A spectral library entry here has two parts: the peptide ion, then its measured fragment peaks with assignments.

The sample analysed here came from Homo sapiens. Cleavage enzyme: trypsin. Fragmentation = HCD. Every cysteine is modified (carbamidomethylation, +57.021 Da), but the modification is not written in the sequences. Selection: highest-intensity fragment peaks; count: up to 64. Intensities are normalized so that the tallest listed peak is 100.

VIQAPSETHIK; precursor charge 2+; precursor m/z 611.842
101.071 (44) Q immonium
110.071 (17) H immonium
127.086 (23)
129.102 (21) y1-18
147.113 (8) y1
154.097 (9)
155.081 (27)
171.076 (8)
172.108 (22) internal-QA-28
175.119 (9)
182.092 (9)
185.164 (100) a2
200.103 (18) internal-QA
213.159 (31) b2
223.155 (6) internal-HI-28
239.113 (8) internal-TH
242.149 (19) internal-IQ
251.150 (10) internal-HI
260.196 (8) y2
268.129 (8)
313.186 (6) internal-IQA
341.218 (35) b3
352.197 (7) internal-THI
363.200 (9)
397.255 (25) y3
406.218 (21) y7^2
411.726 (14)
415.181 (7) internal-PSET
426.209 (22)
483.230 (12)
496.761 (10) y9-18^2
498.302 (19) y4
524.245 (15)
534.229 (10)
552.240 (37) internal-PSETH
555.324 (9)
584.278 (8)
595.315 (7)
623.277 (10)
627.346 (6) y5
637.329 (7)
665.324 (22) internal-PSETHI
669.295 (15)
714.377 (19) y6
725.393 (55)
734.310 (8)
736.362 (10)
740.331 (7)
782.415 (18)
793.419 (7) y7-18
797.352 (7)
811.430 (92) y7
822.446 (17)
866.375 (7)
879.468 (17)
882.468 (40) y8
884.386 (7)
927.428 (12)
955.420 (16)
984.447 (9)
992.515 (11) y9-18
993.499 (33) y9-17
1010.526 (12) y9
1012.443 (15)
P(correct): 0.99

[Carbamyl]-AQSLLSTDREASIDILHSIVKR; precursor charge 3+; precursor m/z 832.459
120.081 (41)
129.102 (44)
175.119 (60) y1
200.103 (24)
243.109 (34) b2
251.150 (24) internal-LH
279.145 (25)
304.162 (16)
312.130 (56) b3-18
330.141 (37) b3
370.232 (44) y6^2
425.216 (42) b4-18
426.774 (18) y7^2
561.299 (17)
602.398 (75) y5
739.457 (91) y6
818.977 (28) y14^2
827.118 (17)
852.542 (38) y7
927.017 (20) y16^2
965.629 (24) y8
970.531 (90) y17^2
975.436 (21)
1005.485 (63)
1027.073 (100) y18^2
1080.652 (27) y9
1083.616 (41) y19^2
1118.568 (21)
1127.133 (75) y20^2
1381.667 (28)
1530.737 (38) b14
P(correct): 0.99

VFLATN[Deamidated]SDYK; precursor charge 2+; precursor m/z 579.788
101.071 (8)
120.081 (98) F immonium
129.066 (4)
129.103 (14) y1-18
130.087 (8) y1-17
131.118 (32)
136.076 (19) Y immonium
147.113 (17) y1
157.134 (9) internal-LA-28
171.077 (6)
173.092 (4) internal-AT
173.129 (10)
175.119 (6)
185.129 (8) internal-LA
189.087 (9) internal-TN[Deamidated]-28
199.181 (6)
201.124 (6)
208.097 (5)
217.082 (6) internal-TN[Deamidated]
219.150 (100) a2
225.124 (11)
233.165 (13) internal-FL-28
242.150 (20)
244.166 (7)
247.144 (74) b2
251.103 (4)
258.146 (6)
261.160 (8) internal-FL
275.172 (6)
276.134 (11)
284.161 (9)
302.171 (4)
310.177 (26) y2
357.176 (6)
359.205 (5)
360.228 (10) b3
388.256 (8)
419.141 (7) internal-TN[Deamidated]SD
425.203 (8) y3
459.292 (6)
511.253 (5)
512.236 (28) y4
513.784 (7)
515.293 (5)
560.341 (8)
616.343 (10)
627.263 (28) y5
671.372 (4)
688.401 (9)
710.301 (6) y6-18
728.311 (39) y6
745.385 (13)
781.337 (8) y7-18
799.348 (50) y7
809.392 (4)
839.433 (7)
858.470 (13)
894.421 (7) y8-18
912.432 (51) y8
916.511 (44)
957.443 (4)
1027.546 (9)
1059.501 (9) y9
1134.544 (6)
P(correct): 0.99

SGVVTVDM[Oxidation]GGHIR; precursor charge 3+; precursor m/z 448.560
110.072 (9) H immonium
117.066 (10) a2
120.081 (31)
128.107 (13)
129.102 (34)
130.086 (4)
136.076 (6)
145.061 (24) b2
147.113 (5)
149.024 (15)
167.055 (6)
171.149 (20) internal-VV-28
173.129 (100) internal-VT-28
175.119 (23) y1
183.113 (18) internal-VT-18
199.108 (17)
199.144 (10) internal-VV
201.124 (50) internal-VT
226.118 (5) b3-18
244.129 (74) b3
249.123 (4)
251.150 (5) internal-HI
263.069 (5) internal-DM[Oxidation]
270.155 (4) y5^2
282.180 (5)
288.202 (14) y2
303.161 (4)
311.672 (6) y6-64^2
316.150 (11) internal-TVD
343.673 (17) y6^2
344.017 (5)
360.028 (16)
361.026 (43)
362.027 (68)
363.025 (32)
369.188 (16) y7-64^2
401.187 (48) y7^2
418.723 (19) y8-64^2
425.261 (11) y3
432.087 (14)
436.230 (14)
450.722 (30) y8^2
456.254 (12)
460.239 (5)
469.246 (18) y9-64^2
482.287 (11) y4
501.245 (57) y9^2
518.781 (5) y10-64^2
539.306 (74) y5
541.774 (4) y10-18^2
549.315 (20)
550.780 (22) y10^2
622.343 (24) y6-64
624.347 (4)
681.395 (10)
686.341 (29) y6
720.343 (4)
737.246 (5)
737.368 (82) y7-64
801.368 (100) y7
836.436 (31) y8-64
900.435 (31) y8
937.489 (5) y9-64
1001.476 (5) y9
P(correct): 0.90

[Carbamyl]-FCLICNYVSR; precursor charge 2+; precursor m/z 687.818
183.188 (4)
191.081 (7) b1
199.180 (3)
208.108 (6)
217.096 (3)
246.127 (12) internal-CL-28
253.191 (3)
260.102 (13)
262.150 (16) y2
274.121 (10) internal-CL
289.184 (4)
308.106 (12)
330.180 (4)
334.085 (3)
345.191 (5)
351.111 (47) b2
361.218 (8) y3
373.186 (21)
387.203 (4) internal-CLI
400.256 (3)
412.773 (3)
421.189 (6)
427.310 (4)
438.143 (3) internal-CNY
464.195 (20) b3
524.281 (6) y4
570.327 (2)
577.276 (3) b4
580.422 (4)
592.779 (2) y9^2
638.323 (15) y5
645.445 (3)
646.386 (2)
646.496 (5)
647.508 (25)
648.330 (11)
648.412 (100)
650.396 (7)
660.326 (3)
660.423 (3)
667.389 (2)
667.889 (17)
668.411 (14)
669.388 (9)
670.407 (4)
671.409 (7)
674.385 (6)
674.720 (8)
675.052 (6)
727.491 (3)
743.376 (3)
781.328 (5) y6-17
798.354 (91) y6
824.541 (12)
834.474 (2)
859.484 (2)
894.402 (3)
911.438 (65) y7
951.528 (4)
1024.522 (41) y8
1184.552 (13) y9
1246.728 (3)
1258.695 (2)
1266.843 (2)
P(correct): 0.99

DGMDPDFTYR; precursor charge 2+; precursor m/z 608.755
110.072 (10)
120.082 (4) F immonium
129.103 (5)
136.076 (8) Y immonium
145.061 (2) a2
147.114 (4)
158.093 (2) y1-17
173.057 (5) b2
175.119 (12) y1
185.094 (2) internal-DP-28
187.072 (5)
187.145 (10)
189.070 (2) internal-GM
193.098 (3)
201.125 (3)
210.088 (6)
213.088 (6) internal-DP
215.141 (2)
234.101 (2)
234.124 (4)
239.096 (2)
240.098 (5)
247.076 (10) internal-MD
258.110 (5)
259.076 (3)
283.141 (5)
284.011 (4)
286.088 (4) b3-18
304.098 (11) b3
306.160 (4)
311.137 (7)
327.132 (2)
329.147 (4)
338.182 (2) y2
382.211 (3)
399.695 (14) y6^2
401.114 (2) b4-18
410.202 (2)
419.124 (7) b4
439.232 (6) y3
439.687 (2)
459.268 (6)
496.986 (2)
509.992 (2)
558.341 (7)
559.344 (8)
586.302 (28) y4
673.366 (7)
674.367 (9)
689.377 (7)
701.327 (12) y5
760.416 (7)
773.365 (7)
781.356 (3) y6-17
786.447 (12)
787.450 (23)
788.464 (6)
798.381 (100) y6
828.494 (5)
886.523 (9)
913.408 (24) y7
956.551 (4)
957.565 (5)
1001.478 (2)
P(correct): 0.99